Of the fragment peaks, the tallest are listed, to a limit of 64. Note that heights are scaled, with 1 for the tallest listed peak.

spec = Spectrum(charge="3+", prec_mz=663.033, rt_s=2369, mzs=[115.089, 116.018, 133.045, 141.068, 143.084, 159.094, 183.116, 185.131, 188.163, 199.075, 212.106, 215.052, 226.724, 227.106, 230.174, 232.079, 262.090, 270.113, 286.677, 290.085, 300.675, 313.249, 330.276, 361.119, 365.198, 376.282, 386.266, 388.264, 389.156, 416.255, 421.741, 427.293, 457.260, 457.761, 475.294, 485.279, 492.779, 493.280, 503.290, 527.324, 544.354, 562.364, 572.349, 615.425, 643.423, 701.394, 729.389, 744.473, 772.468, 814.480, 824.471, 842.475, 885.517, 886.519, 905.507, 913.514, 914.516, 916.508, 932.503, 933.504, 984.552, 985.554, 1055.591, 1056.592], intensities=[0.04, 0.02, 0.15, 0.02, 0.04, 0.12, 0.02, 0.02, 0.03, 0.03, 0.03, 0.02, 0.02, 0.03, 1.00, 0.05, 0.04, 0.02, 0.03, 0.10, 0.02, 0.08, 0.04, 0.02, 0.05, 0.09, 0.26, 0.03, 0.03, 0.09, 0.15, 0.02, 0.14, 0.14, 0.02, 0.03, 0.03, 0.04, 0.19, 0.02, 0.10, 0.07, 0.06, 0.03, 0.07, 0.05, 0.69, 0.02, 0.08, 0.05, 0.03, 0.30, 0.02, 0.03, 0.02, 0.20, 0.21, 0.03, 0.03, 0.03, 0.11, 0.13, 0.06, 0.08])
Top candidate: (tmt)-WSPELAAAC(cam)E(-h2o)VWK(tmt) - low, 45%; or another sequence or form - low, 55%
Annotated peaks:
ion	m/z
y1	376.282
y2	562.364
y4	772.468
y5	932.503
b1	416.255
b2	503.290
b4	729.389
b5	842.475
b6	913.514
b7	984.552
b8	1055.591
y2-H2O	544.354
y3-H2O	643.423
b2-H2O	485.279
b5-H2O	824.471
a1	388.264
a2	475.294
a3	572.349
a4	701.394
a5	814.480
a6	885.517
Imm-C(cam)	133.045
Imm-W	159.094
tag ion	230.174
b6 isotope	914.516
y5 isotope	933.504
b7 isotope	985.554
b8 isotope	1056.592

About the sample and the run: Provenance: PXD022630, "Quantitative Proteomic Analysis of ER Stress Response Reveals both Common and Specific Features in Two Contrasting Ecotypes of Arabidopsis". The biological source of the sample is Arabidopsis thaliana. Proteolytic enzyme: trypsin. Setup: Q Exactive, HCD.